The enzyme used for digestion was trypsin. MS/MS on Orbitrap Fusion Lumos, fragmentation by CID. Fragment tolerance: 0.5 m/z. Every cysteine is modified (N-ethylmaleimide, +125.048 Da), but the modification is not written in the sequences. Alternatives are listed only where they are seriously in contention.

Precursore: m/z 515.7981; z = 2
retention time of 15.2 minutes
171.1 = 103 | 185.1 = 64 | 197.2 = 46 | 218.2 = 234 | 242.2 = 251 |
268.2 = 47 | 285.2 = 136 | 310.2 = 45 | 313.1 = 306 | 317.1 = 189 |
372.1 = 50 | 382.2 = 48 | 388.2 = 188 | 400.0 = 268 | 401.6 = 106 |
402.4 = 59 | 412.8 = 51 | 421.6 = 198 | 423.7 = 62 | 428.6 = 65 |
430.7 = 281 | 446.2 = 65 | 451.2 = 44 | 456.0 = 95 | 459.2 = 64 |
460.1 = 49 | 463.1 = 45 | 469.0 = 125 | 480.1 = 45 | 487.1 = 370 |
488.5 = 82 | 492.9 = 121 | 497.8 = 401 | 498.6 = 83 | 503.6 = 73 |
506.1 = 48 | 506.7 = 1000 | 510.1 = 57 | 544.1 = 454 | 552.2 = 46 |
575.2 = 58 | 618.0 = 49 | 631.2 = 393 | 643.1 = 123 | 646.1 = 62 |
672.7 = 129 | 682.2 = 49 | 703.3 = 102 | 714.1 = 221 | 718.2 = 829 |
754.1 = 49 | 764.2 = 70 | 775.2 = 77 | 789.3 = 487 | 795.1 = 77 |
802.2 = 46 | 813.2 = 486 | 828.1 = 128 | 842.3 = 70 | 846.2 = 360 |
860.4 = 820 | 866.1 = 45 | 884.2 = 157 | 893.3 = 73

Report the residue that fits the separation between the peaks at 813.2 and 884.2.
Taking the difference yields 71.0, in agreement with alanine (A), residue mass 71.0.

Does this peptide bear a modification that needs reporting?
The answer is no.

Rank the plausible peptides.
#1 GIAASSGVAVAK 0.99

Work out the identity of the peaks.
171.1 [b2], 218.2 [y2], 242.2 [b3], 313.1 [b4], 317.1 [y3], 372.1 [a5], 382.2 [b5-H2O], 388.2 [y4], 400.0 [b5], 430.7 [y10++], 469.0 [b6-H2O or y5-H2O], 487.1 [b6 or y5], 506.7 [precursor-H2O++], 544.1 [y6 or b7], 631.2 [y7], 643.1 [b8], 714.1 [b9], 718.2 [y8], 789.3 [y9], 813.2 [b10], 842.3 [y10-H2O], 860.4 [y10], 884.2 [b11]

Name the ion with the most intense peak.
That peak, m/z 506.7, is precursor-H2O++: the whole peptide after loss of water.

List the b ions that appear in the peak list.
b2, b3, b4, b5, b8, b9, b10 and b11.